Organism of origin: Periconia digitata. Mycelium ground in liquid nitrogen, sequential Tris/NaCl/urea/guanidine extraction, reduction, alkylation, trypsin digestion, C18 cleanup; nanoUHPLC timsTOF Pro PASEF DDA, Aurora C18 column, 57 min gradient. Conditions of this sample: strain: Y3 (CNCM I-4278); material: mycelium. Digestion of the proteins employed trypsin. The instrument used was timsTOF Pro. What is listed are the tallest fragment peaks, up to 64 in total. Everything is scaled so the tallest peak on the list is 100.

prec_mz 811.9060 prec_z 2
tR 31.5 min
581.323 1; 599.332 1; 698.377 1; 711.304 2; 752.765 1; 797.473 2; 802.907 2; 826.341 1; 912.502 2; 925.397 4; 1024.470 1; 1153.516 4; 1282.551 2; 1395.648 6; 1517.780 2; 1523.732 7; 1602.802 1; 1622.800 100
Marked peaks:
711.304  y5
826.341  y6
925.397  y7
1024.470  y8
1153.516  y9
1282.551  y10
1395.648  y11
1523.732  y12
599.332  b5
797.473  b7
912.502  b8
581.323  b5-H2O
802.907  p-H2O^2
1622.800  p
Possible identities:
1. VKLEEVVDEEFMR (almost certain, 99%)
Modifications: none
Formula: C71H115N17O24S
Theoretical neutral mass: 1621.8022 Da
Share of listed intensity explained: 96%
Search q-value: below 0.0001
From protein: Mitochondrial import receptor subunit tom22 (PDIGIT_LOCUS5690, A0A9W4XTV9)
Position in protein: 2-14